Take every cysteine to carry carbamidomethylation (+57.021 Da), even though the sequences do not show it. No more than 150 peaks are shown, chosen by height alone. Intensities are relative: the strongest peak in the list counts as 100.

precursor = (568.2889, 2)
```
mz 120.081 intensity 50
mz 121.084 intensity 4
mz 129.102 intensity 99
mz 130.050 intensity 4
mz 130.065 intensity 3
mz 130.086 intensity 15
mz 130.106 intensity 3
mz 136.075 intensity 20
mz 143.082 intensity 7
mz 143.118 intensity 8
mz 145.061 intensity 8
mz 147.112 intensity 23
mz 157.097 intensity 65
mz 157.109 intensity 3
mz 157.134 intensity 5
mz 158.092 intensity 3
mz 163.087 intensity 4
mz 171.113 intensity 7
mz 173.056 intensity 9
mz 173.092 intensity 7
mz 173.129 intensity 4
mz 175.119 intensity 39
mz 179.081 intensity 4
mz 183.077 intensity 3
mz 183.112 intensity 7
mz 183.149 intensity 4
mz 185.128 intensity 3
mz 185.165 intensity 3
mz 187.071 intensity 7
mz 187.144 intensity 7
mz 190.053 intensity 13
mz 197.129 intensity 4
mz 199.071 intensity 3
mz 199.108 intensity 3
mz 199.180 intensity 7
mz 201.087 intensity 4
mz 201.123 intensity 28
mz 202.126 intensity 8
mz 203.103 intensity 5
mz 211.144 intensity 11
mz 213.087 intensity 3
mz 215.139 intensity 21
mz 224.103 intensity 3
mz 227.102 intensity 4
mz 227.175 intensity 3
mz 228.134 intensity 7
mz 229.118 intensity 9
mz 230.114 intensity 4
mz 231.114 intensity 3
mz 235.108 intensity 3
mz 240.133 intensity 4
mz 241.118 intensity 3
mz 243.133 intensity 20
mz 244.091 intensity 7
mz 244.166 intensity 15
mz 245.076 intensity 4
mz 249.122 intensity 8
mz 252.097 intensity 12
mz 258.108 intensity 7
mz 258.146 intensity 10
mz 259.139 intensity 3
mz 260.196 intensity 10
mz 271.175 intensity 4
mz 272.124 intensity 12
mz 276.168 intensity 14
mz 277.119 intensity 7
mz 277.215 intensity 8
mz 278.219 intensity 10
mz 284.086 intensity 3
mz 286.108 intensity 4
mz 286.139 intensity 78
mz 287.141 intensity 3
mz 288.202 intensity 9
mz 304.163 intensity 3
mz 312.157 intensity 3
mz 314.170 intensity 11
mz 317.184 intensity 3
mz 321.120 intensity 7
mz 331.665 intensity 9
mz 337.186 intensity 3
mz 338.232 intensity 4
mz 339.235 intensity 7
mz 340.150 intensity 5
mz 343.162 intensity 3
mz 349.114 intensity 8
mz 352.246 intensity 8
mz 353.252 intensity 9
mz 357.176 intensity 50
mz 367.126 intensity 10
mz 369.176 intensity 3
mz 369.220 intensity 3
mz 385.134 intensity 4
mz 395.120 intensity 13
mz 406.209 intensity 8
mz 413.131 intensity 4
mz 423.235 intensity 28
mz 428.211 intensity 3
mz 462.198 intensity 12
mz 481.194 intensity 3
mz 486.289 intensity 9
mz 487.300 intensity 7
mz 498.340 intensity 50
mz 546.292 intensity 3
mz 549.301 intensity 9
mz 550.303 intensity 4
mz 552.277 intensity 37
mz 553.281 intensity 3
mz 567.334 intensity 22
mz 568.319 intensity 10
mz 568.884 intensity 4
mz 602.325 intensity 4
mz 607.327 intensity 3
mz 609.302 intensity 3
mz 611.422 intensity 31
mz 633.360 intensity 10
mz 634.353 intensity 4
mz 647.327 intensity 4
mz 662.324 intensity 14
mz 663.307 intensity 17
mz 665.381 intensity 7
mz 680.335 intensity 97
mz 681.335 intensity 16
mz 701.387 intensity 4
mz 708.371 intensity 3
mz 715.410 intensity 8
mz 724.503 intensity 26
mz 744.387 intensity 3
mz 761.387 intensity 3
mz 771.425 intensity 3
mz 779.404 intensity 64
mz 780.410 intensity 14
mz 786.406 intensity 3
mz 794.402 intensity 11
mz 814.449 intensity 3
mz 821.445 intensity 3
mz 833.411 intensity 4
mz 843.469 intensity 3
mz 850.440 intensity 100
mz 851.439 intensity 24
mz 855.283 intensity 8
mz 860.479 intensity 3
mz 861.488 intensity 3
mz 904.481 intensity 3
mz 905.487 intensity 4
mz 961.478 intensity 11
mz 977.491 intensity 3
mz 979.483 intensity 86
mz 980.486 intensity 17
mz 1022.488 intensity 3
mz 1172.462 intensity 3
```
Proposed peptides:
* (carb)-IEAVQEFTR (confidence 0.99)
Modifications: carbamylation on the N-terminus; Molecular formula: C49H78N14O17; Theoretical neutral mass: 1134.5669 Da; Intensity explained: 56%; Bonds covered: 8 of 8; Residues whose order the peaks leave open: none
Assignments:
175.119,y1
276.168,y2
423.235,y3
552.277,y4
680.335,y5
779.404,y6
850.440,y7
979.483,y8
157.097,b1
286.139,b2
357.176,b3
157.109,y1-18
158.092,y1-17
259.139,y2-17
406.209,y3-17
662.324,y5-18
663.307,y5-17
331.665,y5-18^2+
761.387,y6-18
833.411,y7-17
129.102,a1
258.146,a2
143.118,int. AV-28
171.113,int. AV
173.092,int. EA-28
183.077,int. EA-18
201.087,int. EA
228.134,int. VQ
230.114,int. QE-28
231.114,int. FT-18
249.122,int. FT
258.108,int. QE
277.119,int. EF
428.211,int. EAVQ
120.081,F immonium
121.084,F immonium M+1
287.141,b2 M+1
553.281,y4 M+1
681.335,y5 M+1
780.410,y6 M+1
851.439,y7 M+1
980.486,y8 M+1

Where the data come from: The sample under study is from Homo sapiens. Experimental condition: run type: fraction series; strain: HEK293; material: cells; dose: 250 µg peptide; fraction: 01. Protein digestion was performed with trypsin. The spectra were recorded with HCD fragmentation.